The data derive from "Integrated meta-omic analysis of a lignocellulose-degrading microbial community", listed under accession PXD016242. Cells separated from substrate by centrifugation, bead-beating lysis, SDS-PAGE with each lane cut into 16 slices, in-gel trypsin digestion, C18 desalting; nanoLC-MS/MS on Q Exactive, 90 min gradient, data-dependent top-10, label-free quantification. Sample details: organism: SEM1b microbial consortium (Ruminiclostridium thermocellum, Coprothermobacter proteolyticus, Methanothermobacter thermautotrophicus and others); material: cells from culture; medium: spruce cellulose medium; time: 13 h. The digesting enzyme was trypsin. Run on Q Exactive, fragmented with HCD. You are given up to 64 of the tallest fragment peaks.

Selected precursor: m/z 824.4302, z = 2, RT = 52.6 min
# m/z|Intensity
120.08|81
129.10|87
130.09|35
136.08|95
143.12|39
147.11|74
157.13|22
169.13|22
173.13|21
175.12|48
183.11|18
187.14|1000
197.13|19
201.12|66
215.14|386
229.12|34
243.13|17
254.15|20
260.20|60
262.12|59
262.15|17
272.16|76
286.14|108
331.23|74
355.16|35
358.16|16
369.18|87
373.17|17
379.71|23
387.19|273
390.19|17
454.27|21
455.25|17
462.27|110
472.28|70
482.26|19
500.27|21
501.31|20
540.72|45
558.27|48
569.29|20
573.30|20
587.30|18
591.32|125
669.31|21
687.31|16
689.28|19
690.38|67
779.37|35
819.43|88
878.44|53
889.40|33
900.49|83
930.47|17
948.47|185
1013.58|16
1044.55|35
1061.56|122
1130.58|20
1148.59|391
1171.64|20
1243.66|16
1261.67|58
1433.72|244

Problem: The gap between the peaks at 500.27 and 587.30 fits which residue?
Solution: A difference of 87.03 is observed; it matches serine (S), residue mass 87.03.

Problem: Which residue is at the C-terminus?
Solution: Lysine, i.e. K.

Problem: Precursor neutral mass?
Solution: Using (m/z − 1.00728) × 2, the mass is 1646.846 Da.

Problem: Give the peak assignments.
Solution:
129.10 → y1-H2O
130.09 → y1-NH3
147.11 → y1
173.13 → int IS-CO
183.11 → int IS-H2O
187.14 → a2
197.13 → b2-H2O
201.12 → int IS
215.14 → b2
229.12 → int DI
243.13 → int LE
254.15 → b3-H2O
260.20 → y2
272.16 → b3
286.14 → int LGD
331.23 → y3
358.16 → int EEV
369.18 → b4-H2O
373.17 → int GDIS
387.19 → b4
462.27 → y4
472.28 → a5
482.26 → b5-H2O
500.27 → b5
569.29 → b6-H2O
573.30 → y5-H2O
587.30 → b6
591.32 → y5
690.38 → y6
819.43 → y7
930.47 → y8-H2O
948.47 → y8
1061.56 → y9
1130.58 → y10-H2O
1148.59 → y10
1243.66 → y11-H2O
1261.67 → y11
1433.72 → y13

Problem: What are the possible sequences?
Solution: TLGDISLEEVEMALK
Assignment confidence: confident

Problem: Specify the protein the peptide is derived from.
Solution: Pyruvate:ferredoxin oxidoreductase and related 2-oxoacid:ferredoxin oxidoreductases, gamma subunit (porG, B5Y9E1, Coprothermobacter proteolyticus), residues 139 to 153.

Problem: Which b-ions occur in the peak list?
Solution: b2, b3, b4, b5 and b6.